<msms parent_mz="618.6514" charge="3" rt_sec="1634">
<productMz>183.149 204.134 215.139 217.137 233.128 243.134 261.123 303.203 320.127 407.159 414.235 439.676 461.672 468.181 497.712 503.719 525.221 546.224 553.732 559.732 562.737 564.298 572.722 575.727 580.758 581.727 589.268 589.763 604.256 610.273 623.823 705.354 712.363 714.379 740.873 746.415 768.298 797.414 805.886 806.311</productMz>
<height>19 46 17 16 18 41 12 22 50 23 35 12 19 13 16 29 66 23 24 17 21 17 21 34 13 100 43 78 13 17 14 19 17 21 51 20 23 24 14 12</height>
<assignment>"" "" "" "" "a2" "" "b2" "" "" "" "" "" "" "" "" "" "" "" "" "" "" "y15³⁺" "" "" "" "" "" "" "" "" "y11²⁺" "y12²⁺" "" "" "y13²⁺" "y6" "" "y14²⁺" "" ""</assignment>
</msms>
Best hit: YPIAYASNEVAEKDRK
P(correct): 90%
Close rivals: none close
Mods: none; Matched intensity: 16%; Bond coverage: 6 of 15; Protein match: Glutathione S-transferase-like protein (CTHT_0066360, G0SGH6); Taxon: Chaetomium thermophilum; Observed mass: 1852.932 Da

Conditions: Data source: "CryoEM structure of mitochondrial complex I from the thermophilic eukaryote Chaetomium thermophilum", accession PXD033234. The analysed material came from Thermochaetoides thermophila. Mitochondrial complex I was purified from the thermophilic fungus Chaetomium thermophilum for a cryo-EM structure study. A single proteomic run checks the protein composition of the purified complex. Proteins were cut into peptides with trypsin. Fragmentation was carried out by HCD, with Orbitrap Fusion Lumos as the instrument.